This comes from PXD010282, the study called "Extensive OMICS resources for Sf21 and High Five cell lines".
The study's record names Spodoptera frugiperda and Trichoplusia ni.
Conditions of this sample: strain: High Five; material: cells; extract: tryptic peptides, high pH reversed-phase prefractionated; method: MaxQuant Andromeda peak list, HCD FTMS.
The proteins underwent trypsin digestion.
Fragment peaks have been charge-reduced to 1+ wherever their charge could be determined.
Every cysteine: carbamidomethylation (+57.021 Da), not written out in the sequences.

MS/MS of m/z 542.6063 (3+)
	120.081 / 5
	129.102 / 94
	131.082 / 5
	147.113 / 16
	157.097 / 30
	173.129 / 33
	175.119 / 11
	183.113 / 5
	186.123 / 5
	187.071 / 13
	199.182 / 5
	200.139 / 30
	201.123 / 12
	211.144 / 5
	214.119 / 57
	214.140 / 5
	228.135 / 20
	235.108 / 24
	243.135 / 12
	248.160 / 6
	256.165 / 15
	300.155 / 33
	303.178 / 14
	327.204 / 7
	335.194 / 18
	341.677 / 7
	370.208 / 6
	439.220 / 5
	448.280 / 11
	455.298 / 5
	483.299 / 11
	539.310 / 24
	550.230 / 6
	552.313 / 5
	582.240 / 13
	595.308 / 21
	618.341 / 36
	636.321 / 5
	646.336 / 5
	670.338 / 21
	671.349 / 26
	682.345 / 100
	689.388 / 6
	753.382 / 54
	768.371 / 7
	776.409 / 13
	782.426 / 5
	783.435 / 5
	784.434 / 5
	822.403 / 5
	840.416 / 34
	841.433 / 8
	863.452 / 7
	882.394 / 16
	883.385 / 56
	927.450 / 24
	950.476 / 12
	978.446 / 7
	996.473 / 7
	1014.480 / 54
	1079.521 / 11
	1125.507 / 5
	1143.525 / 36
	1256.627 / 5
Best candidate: GVVNIESSSASM[Oxidation]LSTK
Chance of being right: 99%
Modified residues: oxidation on M12; Matched intensity: 67%; Cleavages seen: 14 of 15; Observed mass: 1624.797 Da; Order not fixed by the main ion series: G1-V2
Ions assigned:
* 147.11 = y(1)
* 248.16 = y(2)
* 335.19 = y(3)
* 448.28 = y(4)
* 595.31 = y(5)
* 682.35 = y(6)
* 341.68 = y(6)++
* 753.38 = y(7)
* 840.42 = y(8)
* 927.45 = y(9)
* 1014.48 = y(10)
* 1143.53 = y(11)
* 1256.63 = y(12)
* 157.10 = b(2)
* 256.17 = b(3)
* 370.21 = b(4)
* 483.30 = b(5)
* 689.39 = y(7)-CH4SO
* 822.40 = y(8)-H2O
* 863.45 = y(9)-CH4SO
* 950.48 = y(10)-CH4SO
* 996.47 = y(10)-H2O
* 1079.52 = y(11)-CH4SO
* 1125.51 = y(11)-H2O
* 129.10 = a(2)
* 455.30 = a(5)
* 173.13 = int LS-CO
* 183.11 = int LS-H2O
* 186.12 = int VN-CO
* 200.14 = int NI-CO
* 201.12 = int LS
* 214.12 = int VN
* 228.14 = int NI
* 243.14 = int IE
* 327.20 = int VNI